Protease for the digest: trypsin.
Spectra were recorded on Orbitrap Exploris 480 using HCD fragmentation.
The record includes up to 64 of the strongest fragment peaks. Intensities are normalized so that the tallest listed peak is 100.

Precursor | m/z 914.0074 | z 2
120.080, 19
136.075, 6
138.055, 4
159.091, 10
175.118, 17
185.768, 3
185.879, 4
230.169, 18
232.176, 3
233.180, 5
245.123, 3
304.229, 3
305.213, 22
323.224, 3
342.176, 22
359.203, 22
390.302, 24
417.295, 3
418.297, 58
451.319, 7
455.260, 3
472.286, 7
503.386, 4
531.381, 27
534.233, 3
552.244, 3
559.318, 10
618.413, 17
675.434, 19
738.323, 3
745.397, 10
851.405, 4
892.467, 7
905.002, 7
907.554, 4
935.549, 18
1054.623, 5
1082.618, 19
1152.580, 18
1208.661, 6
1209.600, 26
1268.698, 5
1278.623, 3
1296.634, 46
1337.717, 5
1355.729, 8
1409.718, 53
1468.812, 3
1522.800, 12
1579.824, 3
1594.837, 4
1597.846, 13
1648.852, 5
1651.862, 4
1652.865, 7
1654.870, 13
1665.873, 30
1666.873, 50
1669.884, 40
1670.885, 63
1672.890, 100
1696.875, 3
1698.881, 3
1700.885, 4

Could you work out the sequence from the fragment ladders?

The neutral mass calculated from the precursor m/z 914.0074 and charge 2+ is 1826.000 Da.

y series, reading in from the C-terminus, initial value water plus a proton (19.018):
y1 175.118: +156.100 = R
y3 359.203: +184.085 = a gap consistent with P + S
y4 472.286: +113.083 = L/I
y5 559.318: +87.032 = S
y6 745.397: +186.079 = W
y7 892.467: +147.070 = F
y9 1152.580: +260.113 = a gap consistent with L/I + M(+15.99), or P + Y
y10 1209.600: +57.020 = G
y11 1296.634: +87.034 = S
y12 1409.718: +113.084 = L/I
From the end of the y ladder to the whole peptide (MH+): 417.29 = L/I with the terminal +304.21

b ions read from the N-terminal end; the starting point is a proton (1.007):
b1 418.297: +417.290 = L/I with the terminal +304.21
b2 531.381: +113.084 = L/I
b3 618.413: +87.032 = S
b4 675.434: +57.021 = G
b6 935.549: +260.115 = a gap consistent with L/I + M(+15.99), or P + Y
b7 1082.618: +147.069 = F
b8 1268.698: +186.080 = W
b9 1355.729: +87.031 = S
b10 1468.812: +113.083 = L/I
Going from the last b ion to the whole peptide (MH+ minus water): 340.18 = an open gap

The steps fix (tmtpro)-LLSG[gap 260.115]FWSL[gap 184.085]R, where a mass stands for residues that they leave open. Mass does not tell L from I, so L stands for either.

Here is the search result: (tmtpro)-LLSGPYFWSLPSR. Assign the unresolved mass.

- PY: calculated 260.116, observed 260.115
- PS: calculated 184.085, observed 184.085
The whole peptide comes to 1826.005 Da, against 1826.000 measured.

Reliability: 99%
Peak labels:
m/z 120.080: Imm-F
m/z 136.075: Imm-Y
m/z 159.091: Imm-W
m/z 175.118: y1
m/z 245.123: y2-NH3
m/z 305.213: whole tag
m/z 342.176: y3-NH3
m/z 359.203: y3
m/z 390.302: a1
m/z 418.297: b1
m/z 455.260: y4-NH3
m/z 472.286: y4
m/z 503.386: a2
m/z 531.381: b2
m/z 559.318: y5
m/z 618.413: b3
m/z 675.434: b4
m/z 745.397: y6
m/z 892.467: y7
m/z 905.002: p-H2O^2
m/z 907.554: a6
m/z 935.549: b6
m/z 1054.623: a7
m/z 1082.618: b7
m/z 1152.580: y9
m/z 1209.600: y10
m/z 1268.698: b8
m/z 1278.623: y11-H2O
m/z 1296.634: y11
m/z 1337.717: b9-H2O
m/z 1355.729: b9
m/z 1409.718: y12
m/z 1468.812: b10